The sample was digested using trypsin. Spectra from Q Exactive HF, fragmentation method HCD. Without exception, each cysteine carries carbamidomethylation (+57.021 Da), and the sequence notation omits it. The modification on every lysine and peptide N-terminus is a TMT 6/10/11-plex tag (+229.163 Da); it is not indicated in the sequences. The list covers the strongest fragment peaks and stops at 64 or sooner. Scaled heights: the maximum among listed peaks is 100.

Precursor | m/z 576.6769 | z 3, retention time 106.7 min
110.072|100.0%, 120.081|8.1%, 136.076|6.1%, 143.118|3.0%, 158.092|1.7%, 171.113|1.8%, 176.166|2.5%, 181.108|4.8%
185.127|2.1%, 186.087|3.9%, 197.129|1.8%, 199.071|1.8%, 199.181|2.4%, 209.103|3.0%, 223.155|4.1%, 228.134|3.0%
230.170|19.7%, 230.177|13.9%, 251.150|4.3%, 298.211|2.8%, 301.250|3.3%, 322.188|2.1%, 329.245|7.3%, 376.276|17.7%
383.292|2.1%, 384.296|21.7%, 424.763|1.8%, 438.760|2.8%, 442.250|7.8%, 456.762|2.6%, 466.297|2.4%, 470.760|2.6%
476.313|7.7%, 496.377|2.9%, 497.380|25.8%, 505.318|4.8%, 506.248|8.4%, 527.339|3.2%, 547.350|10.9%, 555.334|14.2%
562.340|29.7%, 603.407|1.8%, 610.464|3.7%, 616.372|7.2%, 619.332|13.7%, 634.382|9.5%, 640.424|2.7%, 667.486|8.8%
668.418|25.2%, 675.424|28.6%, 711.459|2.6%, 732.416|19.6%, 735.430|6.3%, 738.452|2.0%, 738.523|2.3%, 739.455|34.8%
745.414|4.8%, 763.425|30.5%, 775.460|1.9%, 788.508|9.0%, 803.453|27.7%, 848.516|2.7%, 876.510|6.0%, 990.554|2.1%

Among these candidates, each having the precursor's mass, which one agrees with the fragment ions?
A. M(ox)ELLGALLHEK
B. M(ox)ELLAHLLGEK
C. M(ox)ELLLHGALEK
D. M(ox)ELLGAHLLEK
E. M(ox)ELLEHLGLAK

Candidate B: M(ox)ELLAHLLGEK. Looking at matched b and y ions, we get 5 for A, 10 for B, 5 for C, 5 for D and 4 for E.

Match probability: 99%
Peaks accounted for:
- H immonium, 110.072
- b5-CH4SO, 739.455
- y3, 562.340
- y4, 675.424
- b5, 803.453
- b4-CH4SO, 668.418
- intact tag, 230.170
- b4, 732.416
- y1, 376.276
- b3-CH4SO, 555.334
- b3, 619.332
- y5, 788.508
- b2, 506.248
- b2-CH4SO, 442.250
- b6-CH4SO, 876.510
- int AH-CO, 181.108
- y2, 505.318
- int HL, 251.150
- int HL-CO, 223.155
- int AH, 209.103
- int LG-CO, 143.118
- int LLA, 298.211
- b6²⁺, 470.760
- int LA, 185.127
- int LAH, 322.188
- a5, 775.460
- int LG, 171.113